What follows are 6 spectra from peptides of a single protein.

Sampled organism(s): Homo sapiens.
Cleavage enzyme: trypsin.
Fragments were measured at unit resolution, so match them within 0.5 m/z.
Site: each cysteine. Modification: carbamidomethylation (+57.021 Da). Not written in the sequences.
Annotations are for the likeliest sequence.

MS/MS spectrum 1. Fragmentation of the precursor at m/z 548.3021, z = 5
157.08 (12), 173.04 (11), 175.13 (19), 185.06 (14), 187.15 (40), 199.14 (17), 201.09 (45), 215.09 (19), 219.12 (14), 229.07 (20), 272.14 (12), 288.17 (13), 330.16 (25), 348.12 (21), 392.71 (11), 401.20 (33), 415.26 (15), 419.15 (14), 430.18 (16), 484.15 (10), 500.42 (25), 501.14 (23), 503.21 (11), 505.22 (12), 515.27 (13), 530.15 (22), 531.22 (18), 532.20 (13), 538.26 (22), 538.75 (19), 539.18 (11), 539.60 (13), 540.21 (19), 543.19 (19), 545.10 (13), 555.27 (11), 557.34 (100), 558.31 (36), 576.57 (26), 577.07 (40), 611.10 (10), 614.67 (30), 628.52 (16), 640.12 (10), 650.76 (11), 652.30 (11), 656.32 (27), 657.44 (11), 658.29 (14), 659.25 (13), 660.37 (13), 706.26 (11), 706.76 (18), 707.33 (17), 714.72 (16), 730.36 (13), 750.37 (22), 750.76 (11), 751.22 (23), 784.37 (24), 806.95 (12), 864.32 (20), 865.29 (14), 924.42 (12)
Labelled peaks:
730.36 y6
650.76 y11^2
750.37 y13^2 +AQ
806.95 y14^2 +L
577.07 y15^3 +D
430.18 b3 +YEH
543.19 b4 +L
272.14 b4^2
656.32 b5 +L
784.37 b6 +Q
392.71 b6^2
657.44 b5+i
Proposed sequence: YEHLLQLLDLAQEKVDVANRLEK
Est. probability: 0.99

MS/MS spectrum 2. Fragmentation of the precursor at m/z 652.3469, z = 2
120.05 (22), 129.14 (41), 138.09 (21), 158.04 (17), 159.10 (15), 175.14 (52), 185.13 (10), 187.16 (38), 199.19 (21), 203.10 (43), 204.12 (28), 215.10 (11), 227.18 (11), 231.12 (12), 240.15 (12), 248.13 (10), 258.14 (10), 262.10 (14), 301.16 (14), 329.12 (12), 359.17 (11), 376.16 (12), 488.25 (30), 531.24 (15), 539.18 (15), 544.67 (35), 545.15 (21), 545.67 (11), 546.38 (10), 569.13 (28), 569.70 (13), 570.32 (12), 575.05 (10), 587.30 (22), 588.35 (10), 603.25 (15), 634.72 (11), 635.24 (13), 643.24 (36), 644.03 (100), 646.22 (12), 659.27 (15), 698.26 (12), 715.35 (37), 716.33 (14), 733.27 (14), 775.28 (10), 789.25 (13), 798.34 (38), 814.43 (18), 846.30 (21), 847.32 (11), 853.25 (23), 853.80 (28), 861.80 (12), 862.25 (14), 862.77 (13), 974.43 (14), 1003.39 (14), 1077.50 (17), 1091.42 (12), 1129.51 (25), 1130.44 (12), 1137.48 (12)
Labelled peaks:
175.14 y1 +R
531.24 y4 +QVE
659.27 y5 +Q
262.10 b2 +FN
376.16 b3 +N
1129.51 b9
158.04 y1-NH3
359.17 b3-NH3
643.24 prec-H2O^2
1130.44 b9+i
Proposed sequence: FNNLRQQVER
Est. probability: 0.99

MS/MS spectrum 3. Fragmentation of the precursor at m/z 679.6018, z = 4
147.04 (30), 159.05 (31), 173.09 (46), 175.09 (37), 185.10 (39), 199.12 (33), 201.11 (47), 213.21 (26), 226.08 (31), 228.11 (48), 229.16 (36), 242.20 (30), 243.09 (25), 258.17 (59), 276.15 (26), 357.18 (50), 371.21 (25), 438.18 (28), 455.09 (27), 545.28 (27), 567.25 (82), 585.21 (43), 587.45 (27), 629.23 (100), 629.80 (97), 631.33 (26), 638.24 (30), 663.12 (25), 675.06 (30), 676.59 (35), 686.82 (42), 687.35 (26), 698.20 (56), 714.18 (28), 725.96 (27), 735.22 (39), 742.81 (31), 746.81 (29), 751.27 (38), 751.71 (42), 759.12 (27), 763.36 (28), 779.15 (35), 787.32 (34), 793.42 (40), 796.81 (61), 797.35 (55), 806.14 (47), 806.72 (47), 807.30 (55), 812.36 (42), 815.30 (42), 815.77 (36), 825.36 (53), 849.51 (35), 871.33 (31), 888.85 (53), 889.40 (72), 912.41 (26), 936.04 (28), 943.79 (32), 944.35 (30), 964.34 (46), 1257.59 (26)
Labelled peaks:
175.09 y1 +R
545.28 y5
1257.59 y11
629.23 y11^2
686.82 y12^2 +D
751.71 y13^2 +E
815.30 y14^2 +Q
889.40 y15^2 +F
796.81 y20^3
585.21 b5
698.20 b6 +I
438.18 b4-H2O
201.11 a2
675.06 prec-H2O^4
Proposed sequence: EVVQEILQFQEDPQTKEEVASLR
Est. probability: 0.99

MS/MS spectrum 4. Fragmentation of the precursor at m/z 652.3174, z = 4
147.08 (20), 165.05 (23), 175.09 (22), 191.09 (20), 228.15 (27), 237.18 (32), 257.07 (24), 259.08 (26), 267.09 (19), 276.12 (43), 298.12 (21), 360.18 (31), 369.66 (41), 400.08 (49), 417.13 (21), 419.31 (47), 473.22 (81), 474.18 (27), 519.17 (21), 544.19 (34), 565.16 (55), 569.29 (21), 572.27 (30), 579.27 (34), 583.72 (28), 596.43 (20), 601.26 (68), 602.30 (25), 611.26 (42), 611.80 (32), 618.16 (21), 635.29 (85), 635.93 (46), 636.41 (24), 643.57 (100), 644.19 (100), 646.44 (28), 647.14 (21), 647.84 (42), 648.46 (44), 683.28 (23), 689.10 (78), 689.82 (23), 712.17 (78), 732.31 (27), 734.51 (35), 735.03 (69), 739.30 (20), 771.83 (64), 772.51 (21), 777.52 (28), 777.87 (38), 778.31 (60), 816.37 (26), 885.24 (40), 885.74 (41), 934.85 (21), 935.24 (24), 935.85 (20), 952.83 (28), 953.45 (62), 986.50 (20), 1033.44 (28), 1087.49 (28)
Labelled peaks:
175.09 y1 +R
360.18 y3 +GQ
473.22 y4 +L
237.18 y4^2
601.26 y5 +K
419.31 y7^2 +VH
519.17 y9^2 +AE
583.72 y10^2 +E
565.16 y14^3
953.45 y16^2 +PD
635.93 y16^3
1033.44 y17^2 +C
689.10 y17^3
735.03 y18^3 +H
777.87 y19^3 +E
276.12 b2 +FQ
400.08 b6^2
885.74 b14^2
935.24 b15^2 +V
259.08 b2-NH3
474.18 y4+i
602.30 y5+i
Proposed sequence: FQEHCPDLERQEAEVHKLGQR
Est. probability: 0.99

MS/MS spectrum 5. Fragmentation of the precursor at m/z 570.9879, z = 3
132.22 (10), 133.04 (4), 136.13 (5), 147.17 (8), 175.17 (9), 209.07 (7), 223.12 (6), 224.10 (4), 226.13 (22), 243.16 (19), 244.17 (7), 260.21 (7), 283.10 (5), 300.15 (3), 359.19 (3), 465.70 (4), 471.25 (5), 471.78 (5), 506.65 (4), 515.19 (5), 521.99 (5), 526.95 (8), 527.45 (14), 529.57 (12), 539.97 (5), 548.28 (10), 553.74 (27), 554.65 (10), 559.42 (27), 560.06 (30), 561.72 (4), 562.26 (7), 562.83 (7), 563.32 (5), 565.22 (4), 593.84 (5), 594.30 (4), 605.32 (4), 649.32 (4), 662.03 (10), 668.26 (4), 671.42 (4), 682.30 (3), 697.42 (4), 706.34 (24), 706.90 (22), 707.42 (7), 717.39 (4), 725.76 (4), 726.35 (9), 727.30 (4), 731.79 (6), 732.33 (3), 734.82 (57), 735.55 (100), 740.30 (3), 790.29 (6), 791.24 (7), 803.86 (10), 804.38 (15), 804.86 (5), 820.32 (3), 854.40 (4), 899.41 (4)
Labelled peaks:
147.17 y1 +K
260.21 y2 +L
359.19 y3 +V
529.57 y9^2
593.84 y10^2 +E
706.34 y12^2 +PQ
734.82 y13^2 +G
243.16 b2 +NQ
300.15 b3 +G
548.28 b10^2
726.35 b13^2 +KEV
226.13 b2-NH3
283.10 b3-NH3
Proposed sequence: NQGPQESVVRKEVLK
Est. probability: 0.99

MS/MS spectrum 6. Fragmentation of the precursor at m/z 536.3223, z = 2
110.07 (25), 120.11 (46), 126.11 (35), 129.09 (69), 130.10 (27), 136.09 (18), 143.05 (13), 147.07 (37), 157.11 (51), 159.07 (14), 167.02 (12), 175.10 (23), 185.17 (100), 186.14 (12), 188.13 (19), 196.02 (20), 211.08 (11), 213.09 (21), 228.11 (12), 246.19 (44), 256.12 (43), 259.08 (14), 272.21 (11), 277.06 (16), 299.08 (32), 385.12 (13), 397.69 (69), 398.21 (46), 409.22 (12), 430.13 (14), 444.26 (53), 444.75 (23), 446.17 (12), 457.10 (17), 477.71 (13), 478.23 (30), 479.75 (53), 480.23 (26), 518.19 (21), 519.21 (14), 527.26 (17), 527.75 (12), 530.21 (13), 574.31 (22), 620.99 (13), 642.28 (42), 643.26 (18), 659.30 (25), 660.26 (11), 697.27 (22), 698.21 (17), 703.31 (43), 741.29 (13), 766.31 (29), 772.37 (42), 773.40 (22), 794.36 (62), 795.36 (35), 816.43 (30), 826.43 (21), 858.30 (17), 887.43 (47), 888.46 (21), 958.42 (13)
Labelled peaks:
147.07 y1 +K
246.19 y2 +V
446.17 y4 +AE
574.31 y5 +K
703.31 y6 +E
816.43 y7 +L
887.43 y8 +A
444.26 y8^2
958.42 y9 +A
479.75 y9^2
185.17 b2 +LA
256.12 b3 +A
697.27 b7
826.43 b8 +E
129.09 y1-H2O
167.02 b2-H2O
480.23 b5-H2O
157.11 a2
228.11 a3 or y2-H2O
527.26 prec-H2O^2
888.46 y8+i
Proposed sequence: LAALEKAEVK
Est. probability: 0.99

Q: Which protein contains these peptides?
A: Periplakin (PPL, O60437).